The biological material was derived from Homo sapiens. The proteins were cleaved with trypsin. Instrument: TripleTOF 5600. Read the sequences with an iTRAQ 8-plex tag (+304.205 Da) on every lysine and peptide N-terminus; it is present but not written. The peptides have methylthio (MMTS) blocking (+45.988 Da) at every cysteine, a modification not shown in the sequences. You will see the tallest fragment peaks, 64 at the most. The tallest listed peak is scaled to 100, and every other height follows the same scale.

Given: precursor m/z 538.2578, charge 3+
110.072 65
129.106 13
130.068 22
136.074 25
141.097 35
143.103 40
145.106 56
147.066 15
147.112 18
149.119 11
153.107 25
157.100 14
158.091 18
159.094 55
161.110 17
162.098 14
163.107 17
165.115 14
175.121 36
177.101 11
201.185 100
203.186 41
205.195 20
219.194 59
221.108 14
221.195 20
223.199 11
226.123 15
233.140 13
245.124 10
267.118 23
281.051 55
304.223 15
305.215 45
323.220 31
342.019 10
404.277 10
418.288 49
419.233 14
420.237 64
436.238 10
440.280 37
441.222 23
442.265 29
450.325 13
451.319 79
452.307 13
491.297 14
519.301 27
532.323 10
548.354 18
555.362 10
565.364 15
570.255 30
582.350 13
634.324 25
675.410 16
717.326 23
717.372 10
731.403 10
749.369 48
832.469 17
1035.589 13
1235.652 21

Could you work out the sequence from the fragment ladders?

Precursor m/z 538.2578, charge 3+, neutral mass 1611.752 Da.

y series, read from the C-terminus, starting from water plus a proton (19.018):
y1 175.121: +156.103 = R
y3 441.222: +266.101 = a gap that may be E + H (this step gives no order)
y4 570.255: +129.033 = E
y5 717.326: +147.071 = F
Difference between MH+ and the last y ion: 895.43 = an open gap

b ions: N-terminus first, starting mass one proton (1.007):
b1 420.237: +419.230 = D with the terminal +304.21
b2 519.301: +99.064 = V
b3 634.324: +115.023 = D
b4 749.369: +115.045 = D

Across the two ladders, b 749.369 to the complement of y 717.326: 147.07 = F

Together the steps give DVDDFFE{266.101}R, with each open stretch written as its mass.

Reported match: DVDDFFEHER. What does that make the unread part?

The gap of 266.101 is HE, calculated 266.102.
Calculated mass 1611.747 Da; observed 1611.752 Da.

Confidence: 0.99
Identified fragments: 110.072 (imm. H); 158.091 (y1-NH3); 175.121 (y1); 420.237 (b1); 441.222 (y3); 519.301 (b2); 570.255 (y4); 634.324 (b3); 717.326 (y5); 749.369 (b4)